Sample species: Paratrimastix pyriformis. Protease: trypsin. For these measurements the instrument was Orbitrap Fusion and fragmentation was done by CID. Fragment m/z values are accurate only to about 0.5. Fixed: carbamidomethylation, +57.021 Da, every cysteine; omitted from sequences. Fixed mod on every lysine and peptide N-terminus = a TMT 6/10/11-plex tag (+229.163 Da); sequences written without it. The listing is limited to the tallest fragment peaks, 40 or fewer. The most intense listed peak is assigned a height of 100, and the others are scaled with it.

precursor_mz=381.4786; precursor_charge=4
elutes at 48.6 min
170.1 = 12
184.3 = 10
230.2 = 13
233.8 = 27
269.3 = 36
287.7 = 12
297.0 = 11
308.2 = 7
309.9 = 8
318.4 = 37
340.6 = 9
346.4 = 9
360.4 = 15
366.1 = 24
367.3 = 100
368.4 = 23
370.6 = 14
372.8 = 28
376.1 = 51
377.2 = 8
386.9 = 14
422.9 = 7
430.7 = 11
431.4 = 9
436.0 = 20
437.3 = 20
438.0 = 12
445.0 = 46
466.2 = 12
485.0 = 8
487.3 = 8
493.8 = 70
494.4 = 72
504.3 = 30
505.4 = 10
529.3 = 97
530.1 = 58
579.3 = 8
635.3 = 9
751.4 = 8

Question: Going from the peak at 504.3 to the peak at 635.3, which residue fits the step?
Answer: The observed gap, 131.0, agrees with the residue mass of methionine (M), 131.0.

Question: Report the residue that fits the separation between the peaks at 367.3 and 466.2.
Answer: Peak-to-peak difference 98.9; matches valine (V), residue mass 99.1.

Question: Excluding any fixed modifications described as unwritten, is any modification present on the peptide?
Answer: No.

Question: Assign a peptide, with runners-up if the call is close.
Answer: {"HVALTHMQK": "firm, 99%"}

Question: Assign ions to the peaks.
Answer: 504.3 y2 | 635.3 y3 | 318.4 y3++ | 386.9 y4++ | 437.3 y5++ | 493.8 y6++ | 529.3 y7++ | 579.3 y8++ | 367.3 b1 | 184.3 b1++ | 466.2 b2 | 233.8 b2++ | 269.3 b3++ | 751.4 b5 | 445.0 b6++ | 297.0 b6+++ | 340.6 b7+++ | 487.3 y2-NH3 | 436.0 b6-H2O++ | 376.1 y1 or b5++ | 368.4 b1 isotope | 505.4 y2 isotope

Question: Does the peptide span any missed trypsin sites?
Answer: No, none.

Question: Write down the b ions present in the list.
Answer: b1, b2, b3, b5, b6 and b7.